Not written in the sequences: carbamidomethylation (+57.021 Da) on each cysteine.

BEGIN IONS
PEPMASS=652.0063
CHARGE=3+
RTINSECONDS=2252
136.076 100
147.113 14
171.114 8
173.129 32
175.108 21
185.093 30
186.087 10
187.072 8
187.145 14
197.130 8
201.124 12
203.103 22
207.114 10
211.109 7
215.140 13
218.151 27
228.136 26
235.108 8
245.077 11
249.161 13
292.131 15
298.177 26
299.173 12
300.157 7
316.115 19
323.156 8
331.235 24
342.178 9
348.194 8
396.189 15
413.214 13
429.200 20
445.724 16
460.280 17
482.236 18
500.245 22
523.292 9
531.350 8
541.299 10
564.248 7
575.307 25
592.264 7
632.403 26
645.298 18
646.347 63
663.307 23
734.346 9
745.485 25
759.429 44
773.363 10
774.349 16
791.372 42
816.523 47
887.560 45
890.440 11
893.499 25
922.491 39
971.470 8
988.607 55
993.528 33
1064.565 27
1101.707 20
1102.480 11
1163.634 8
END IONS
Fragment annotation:
- y1, 147.113
- y5, 592.264
- y6, 663.307
- y7, 734.346
- y8, 791.372
- y8++, 396.189
- b9, 922.491
- b10, 993.528
- b12, 1163.634
- b14++, 646.347
- y6-H2O, 645.298
- y6-H2O++, 323.156
- y8-H2O, 773.363
- y8-NH3, 774.349
- y19-H2O++, 890.440
Call: RSGGSRAHLAVAGAANM[Oxidation]SPK (0.85)
Modifications: oxidation on M17
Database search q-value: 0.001
Observed mass: 1952.997 Da

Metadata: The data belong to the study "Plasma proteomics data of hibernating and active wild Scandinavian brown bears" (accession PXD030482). The origin of the sample is Ursus arctos arctos. Sample conditions: material: blood plasma (EDTA); extract: 50K MWCO filter permeate. Enzyme: trypsin. MS2 spectra: HCD, acquired on Q Exactive HF.